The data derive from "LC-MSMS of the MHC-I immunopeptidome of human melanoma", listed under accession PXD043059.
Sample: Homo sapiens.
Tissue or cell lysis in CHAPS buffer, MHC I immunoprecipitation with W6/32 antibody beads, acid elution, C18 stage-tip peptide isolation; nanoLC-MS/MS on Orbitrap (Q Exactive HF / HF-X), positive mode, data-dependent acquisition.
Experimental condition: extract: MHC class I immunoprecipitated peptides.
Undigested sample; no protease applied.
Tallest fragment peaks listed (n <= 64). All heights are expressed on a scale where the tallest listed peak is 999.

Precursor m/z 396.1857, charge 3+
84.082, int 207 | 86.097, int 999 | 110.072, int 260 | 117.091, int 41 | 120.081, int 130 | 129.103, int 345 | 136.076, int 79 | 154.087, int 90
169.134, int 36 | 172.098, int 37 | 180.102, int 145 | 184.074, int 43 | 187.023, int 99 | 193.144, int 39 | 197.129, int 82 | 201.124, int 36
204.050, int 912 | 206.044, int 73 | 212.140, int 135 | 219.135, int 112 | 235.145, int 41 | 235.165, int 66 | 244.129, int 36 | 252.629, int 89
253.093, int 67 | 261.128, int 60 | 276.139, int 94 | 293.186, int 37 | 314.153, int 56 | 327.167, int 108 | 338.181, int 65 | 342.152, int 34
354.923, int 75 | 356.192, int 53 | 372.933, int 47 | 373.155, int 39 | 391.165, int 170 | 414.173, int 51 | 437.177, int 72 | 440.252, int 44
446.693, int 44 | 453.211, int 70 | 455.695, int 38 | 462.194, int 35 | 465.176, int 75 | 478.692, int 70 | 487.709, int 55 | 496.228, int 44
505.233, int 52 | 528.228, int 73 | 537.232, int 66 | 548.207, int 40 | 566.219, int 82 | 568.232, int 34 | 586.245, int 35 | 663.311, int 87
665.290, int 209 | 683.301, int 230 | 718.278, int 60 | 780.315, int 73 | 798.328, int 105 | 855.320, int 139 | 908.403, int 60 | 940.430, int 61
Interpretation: IM(ox)KDPDDHTV 99%
Elemental formula: C49H79N13O19S
Bonds covered: 7 of 9
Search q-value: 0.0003
Taxon: Homo sapiens
Precursor neutral mass: 1185.535 Da
Marked peaks:
84.082, int 207 = Imm-K-17 | 86.097, int 999 = Imm-L/I | 110.072, int 260 = Imm-H | 117.091, int 41 = none | 120.081, int 130 = none | 129.103, int 345 = none | 136.076, int 79 = none | 154.087, int 90 = none
169.134, int 36 = none | 172.098, int 37 = none | 180.102, int 145 = none | 184.074, int 43 = none | 187.023, int 99 = none | 193.144, int 39 = none | 197.129, int 82 = b2-64 | 201.124, int 36 = y2-18
204.050, int 912 = none | 206.044, int 73 = none | 212.140, int 135 = none | 219.135, int 112 = y2 | 235.145, int 41 = none | 235.165, int 66 = none | 244.129, int 36 = none | 252.629, int 89 = b4(2+)
253.093, int 67 = none | 261.128, int 60 = b2 | 276.139, int 94 = none | 293.186, int 37 = none | 314.153, int 56 = none | 327.167, int 108 = none | 338.181, int 65 = y3-18 | 342.152, int 34 = y6(2+)
354.923, int 75 = none | 356.192, int 53 = y3 | 372.933, int 47 = none | 373.155, int 39 = none | 391.165, int 170 = int. M(ox)KD | 414.173, int 51 = none | 437.177, int 72 = none | 440.252, int 44 = b4-64
446.693, int 44 = none | 453.211, int 70 = y4-18 | 455.695, int 38 = none | 462.194, int 35 = none | 465.176, int 75 = int. PDDH | 478.692, int 70 = none | 487.709, int 55 = none | 496.228, int 44 = none
505.233, int 52 = y9-64(2+) | 528.228, int 73 = y9-18(2+) | 537.232, int 66 = y9(2+) | 548.207, int 40 = none | 566.219, int 82 = int. PDDHT | 568.232, int 34 = y5-18 | 586.245, int 35 = y5 | 663.311, int 87 = none
665.290, int 209 = y6-18 | 683.301, int 230 = y6 | 718.278, int 60 = none | 780.315, int 73 = y7-18 | 798.328, int 105 = y7 | 855.320, int 139 = none | 908.403, int 60 = y8-18 | 940.430, int 61 = none